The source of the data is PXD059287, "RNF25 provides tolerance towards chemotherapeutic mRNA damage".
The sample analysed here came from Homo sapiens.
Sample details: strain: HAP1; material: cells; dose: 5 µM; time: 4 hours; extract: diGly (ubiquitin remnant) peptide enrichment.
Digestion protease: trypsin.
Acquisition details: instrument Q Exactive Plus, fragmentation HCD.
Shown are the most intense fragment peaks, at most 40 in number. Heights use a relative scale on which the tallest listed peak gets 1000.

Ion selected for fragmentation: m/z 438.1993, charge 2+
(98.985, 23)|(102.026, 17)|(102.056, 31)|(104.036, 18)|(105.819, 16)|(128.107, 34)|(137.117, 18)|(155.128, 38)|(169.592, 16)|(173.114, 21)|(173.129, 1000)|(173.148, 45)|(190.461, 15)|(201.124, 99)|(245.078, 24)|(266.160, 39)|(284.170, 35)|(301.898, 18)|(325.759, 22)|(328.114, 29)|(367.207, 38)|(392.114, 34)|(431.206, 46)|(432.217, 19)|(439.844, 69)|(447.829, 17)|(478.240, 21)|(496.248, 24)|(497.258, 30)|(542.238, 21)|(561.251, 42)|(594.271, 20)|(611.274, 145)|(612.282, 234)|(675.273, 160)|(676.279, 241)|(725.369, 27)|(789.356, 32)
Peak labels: 155.13 -> y1 +K[Label:13C(6)15N(2)]; 284.17 -> y2 +E; 431.21 -> y3 +M[Oxidation]; 675.27 -> y5 +DE; 201.12 -> b2 +SL; 137.12 -> y1-H2O; 266.16 -> y2-H2O; 367.21 -> y3-CH4SO; 496.25 -> y4-CH4SO; 542.24 -> y4-H2O; 611.27 -> y5-CH4SO; 173.13 -> a2; 245.08 -> internal-DE; 392.11 -> internal-DEM[Oxidation]; 102.06 -> imm. E
Putative IDs: {"SLDEM[Oxidation]EK[Label:13C(6)15N(2)]": "confident"}
PTMs: oxidation on M5 and a heavy SILAC label on K7
Precursor mass error: +0.8 ppm
Matched intensity: 63%
Measured neutral mass: 874.384 Da
Order not shown by the fragments: S1-L2, D3-E4